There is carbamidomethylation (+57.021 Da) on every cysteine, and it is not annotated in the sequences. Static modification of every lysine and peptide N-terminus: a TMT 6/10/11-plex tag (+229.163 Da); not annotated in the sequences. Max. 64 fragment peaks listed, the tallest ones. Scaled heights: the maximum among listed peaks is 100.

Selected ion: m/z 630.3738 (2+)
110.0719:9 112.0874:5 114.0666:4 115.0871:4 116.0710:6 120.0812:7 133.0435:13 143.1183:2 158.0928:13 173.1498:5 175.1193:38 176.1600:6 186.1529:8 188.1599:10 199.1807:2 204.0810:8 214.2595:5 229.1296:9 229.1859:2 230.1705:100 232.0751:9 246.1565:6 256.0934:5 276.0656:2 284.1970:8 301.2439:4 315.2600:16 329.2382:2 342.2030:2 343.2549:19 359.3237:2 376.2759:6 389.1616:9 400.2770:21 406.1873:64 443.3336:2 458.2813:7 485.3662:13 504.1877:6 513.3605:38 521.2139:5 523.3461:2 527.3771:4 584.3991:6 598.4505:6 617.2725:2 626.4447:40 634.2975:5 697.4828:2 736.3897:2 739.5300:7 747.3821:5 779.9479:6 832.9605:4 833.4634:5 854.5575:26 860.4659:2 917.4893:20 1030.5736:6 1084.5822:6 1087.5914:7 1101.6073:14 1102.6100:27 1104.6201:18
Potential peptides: {"LGLLLDCAR": "99%"}
PTMs: only the fixed ones
Elemental formula: C52[13C]4H99N14[15N]O15S
Calculated mass: 1258.7270 Da
Intensity explained: 71%
Backbone bonds with an ion: 8 of 8
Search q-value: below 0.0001
Measured neutral mass: 1258.733 Da
Assigned peaks:
230.17: cleaved tag
406.19: y3
626.44: b4
175.12: y1
513.36: b3
854.56: b6
400.28: b2
917.49: y8
343.25: b1
315.26: a1
158.09: y1-NH3
133.04: immonium C(cam)
485.37: a3
232.08: internal CA
389.16: y3-NH3
229.13: y2-NH3
284.20: internal GLL
204.08: internal CA-CO
739.53: b5
504.19: y4-NH3
246.16: y2
598.45: a4
112.09: immonium R-NH3
747.38: y6
634.30: y5
521.21: y4
617.27: y5-NH3
342.20: internal LLD
860.47: y7
276.07: internal DC

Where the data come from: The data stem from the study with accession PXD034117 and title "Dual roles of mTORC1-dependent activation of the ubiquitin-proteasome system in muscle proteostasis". Sample from Mus musculus. Sample conditions: material: skeletal muscle. Proteins were subjected to digestion with trypsin. The peptides were measured on Q Exactive HF.